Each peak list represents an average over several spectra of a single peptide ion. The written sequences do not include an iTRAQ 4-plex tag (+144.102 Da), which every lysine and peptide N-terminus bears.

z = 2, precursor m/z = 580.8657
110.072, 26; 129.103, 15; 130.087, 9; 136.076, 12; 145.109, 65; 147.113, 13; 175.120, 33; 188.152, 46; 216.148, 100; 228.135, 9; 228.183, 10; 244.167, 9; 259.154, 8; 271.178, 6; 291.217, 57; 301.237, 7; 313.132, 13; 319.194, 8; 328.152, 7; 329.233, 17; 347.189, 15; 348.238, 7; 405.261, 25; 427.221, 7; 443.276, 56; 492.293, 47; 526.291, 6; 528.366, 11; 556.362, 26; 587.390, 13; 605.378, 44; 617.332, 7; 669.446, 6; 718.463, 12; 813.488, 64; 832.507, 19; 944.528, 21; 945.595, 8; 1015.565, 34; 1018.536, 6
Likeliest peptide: AINILSNK
How sure: 99%
PTMs: only the fixed ones; Formula: C46[13C]6H93N13[15N]2O14; Theoretical neutral mass: 1159.7168 Da; Share of listed intensity explained: 61%; Residues whose order the peaks leave open: none
Fragment ions:
110.072, 26 unknown; 129.103, 15 unknown; 130.087, 9 unknown; 136.076, 12 unknown; 145.109, 65 intact tag; 147.113, 13 unknown; 175.120, 33 unknown; 188.152, 46 a1; 216.148, 100 b1; 228.135, 9 int IN; 228.183, 10 unknown; 244.167, 9 unknown; 259.154, 8 unknown; 271.178, 6 unknown; 291.217, 57 y1; 301.237, 7 a2; 313.132, 13 unknown; 319.194, 8 unknown; 328.152, 7 unknown; 329.233, 17 b2; 347.189, 15 unknown; 348.238, 7 unknown; 405.261, 25 y2; 427.221, 7 unknown; 443.276, 56 b3; 492.293, 47 y3; 526.291, 6 unknown; 528.366, 11 a4; 556.362, 26 b4; 587.390, 13 unknown; 605.378, 44 y4; 617.332, 7 unknown; 669.446, 6 b5; 718.463, 12 y5; 813.488, 64 unknown; 832.507, 19 y6; 944.528, 21 unknown; 945.595, 8 y7; 1015.565, 34 unknown; 1018.536, 6 unknown

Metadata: Taxonomy: Plasmodium falciparum. Which fragmentation method? HCD.